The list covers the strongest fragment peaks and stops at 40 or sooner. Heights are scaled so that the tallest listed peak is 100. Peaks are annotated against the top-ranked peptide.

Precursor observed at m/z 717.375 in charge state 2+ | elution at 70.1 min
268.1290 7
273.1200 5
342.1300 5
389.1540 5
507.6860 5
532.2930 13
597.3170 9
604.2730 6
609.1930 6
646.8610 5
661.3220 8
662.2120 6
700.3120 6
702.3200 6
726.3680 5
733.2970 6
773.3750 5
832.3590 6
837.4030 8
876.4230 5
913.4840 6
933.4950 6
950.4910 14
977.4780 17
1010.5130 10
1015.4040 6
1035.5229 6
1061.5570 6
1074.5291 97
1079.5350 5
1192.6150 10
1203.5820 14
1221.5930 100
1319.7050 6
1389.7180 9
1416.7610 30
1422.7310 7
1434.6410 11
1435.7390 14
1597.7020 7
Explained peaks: {"532.29": "y4", "876.42": "y7", "977.48": "y8", "1074.53": "y9", "1221.59": "y10", "1203.58": "y10-H2O"}
Interpretation: LVFPTSQEPLM[Oxidation]R
Reliability: confident
Close rivals: none found
Molecular formula: C64H104N16O19S | Bond coverage: 5 of 11 | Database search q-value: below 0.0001 | From protein: Cytosolic phospholipase A2 beta (PLA2G4B, P0C869) | Position in protein: 229-240 | Organism: Homo sapiens | Measured neutral mass: 1432.735 Da | Order not shown by the fragments: L1-V2, S6-E8, P9-R12

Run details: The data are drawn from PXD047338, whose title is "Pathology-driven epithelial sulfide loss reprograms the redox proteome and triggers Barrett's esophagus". Sample: Homo sapiens. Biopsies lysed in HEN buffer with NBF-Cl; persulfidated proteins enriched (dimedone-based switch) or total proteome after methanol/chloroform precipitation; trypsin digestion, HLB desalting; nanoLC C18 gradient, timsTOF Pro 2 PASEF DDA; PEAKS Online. Experimental condition: material: esophageal biopsy. The peptides result from digestion with trypsin. Instrument used: timsTOF Pro 2.